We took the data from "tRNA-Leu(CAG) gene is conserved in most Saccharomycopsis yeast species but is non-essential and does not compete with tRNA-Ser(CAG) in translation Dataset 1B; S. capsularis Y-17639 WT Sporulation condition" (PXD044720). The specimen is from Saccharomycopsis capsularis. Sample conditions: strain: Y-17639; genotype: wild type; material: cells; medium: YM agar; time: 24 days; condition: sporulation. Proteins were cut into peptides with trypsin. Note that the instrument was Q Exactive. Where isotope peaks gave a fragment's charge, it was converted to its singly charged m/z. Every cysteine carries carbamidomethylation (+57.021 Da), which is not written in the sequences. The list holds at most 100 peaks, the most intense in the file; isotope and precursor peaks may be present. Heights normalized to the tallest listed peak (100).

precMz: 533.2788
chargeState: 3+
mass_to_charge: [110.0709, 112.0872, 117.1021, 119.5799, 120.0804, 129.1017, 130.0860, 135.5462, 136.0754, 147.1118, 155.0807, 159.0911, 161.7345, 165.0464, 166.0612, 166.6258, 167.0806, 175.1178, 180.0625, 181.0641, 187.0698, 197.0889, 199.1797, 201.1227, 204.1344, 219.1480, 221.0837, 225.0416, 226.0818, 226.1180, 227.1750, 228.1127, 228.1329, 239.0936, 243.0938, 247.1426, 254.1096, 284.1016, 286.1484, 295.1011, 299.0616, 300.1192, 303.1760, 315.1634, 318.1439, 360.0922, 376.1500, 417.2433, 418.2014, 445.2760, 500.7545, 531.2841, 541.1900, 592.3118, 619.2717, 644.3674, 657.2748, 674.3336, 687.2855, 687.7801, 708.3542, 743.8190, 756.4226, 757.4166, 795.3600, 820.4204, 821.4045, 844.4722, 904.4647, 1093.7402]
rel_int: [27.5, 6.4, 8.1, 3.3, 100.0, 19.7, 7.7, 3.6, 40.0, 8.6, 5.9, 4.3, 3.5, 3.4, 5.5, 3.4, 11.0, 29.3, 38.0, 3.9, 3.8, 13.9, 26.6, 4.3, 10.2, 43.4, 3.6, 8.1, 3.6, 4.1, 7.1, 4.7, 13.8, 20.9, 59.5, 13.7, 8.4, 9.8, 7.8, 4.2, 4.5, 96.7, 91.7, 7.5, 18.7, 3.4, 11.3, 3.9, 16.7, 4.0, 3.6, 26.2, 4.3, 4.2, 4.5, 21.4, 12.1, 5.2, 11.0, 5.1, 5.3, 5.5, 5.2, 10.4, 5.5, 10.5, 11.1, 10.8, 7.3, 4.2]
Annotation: 175.1178 -> y1 | 303.1760 -> y2 | 418.2014 -> y3 | 531.2841 -> y4 | 644.3674 -> y5 | 228.1329 -> b2 | 657.2748 -> b6 | 286.1484 -> y2-NH3 | 300.1192 -> int. DPS | 112.0872 -> immonium R-NH3
Proposed sequence: VQENADPSLLLDQR
Certainty: secure
Precursor mass error: +2.4 ppm | Explained intensity: 31% | From protein: asparagine--tRNA ligase (DASC09_036600, A0AAV5QPV8)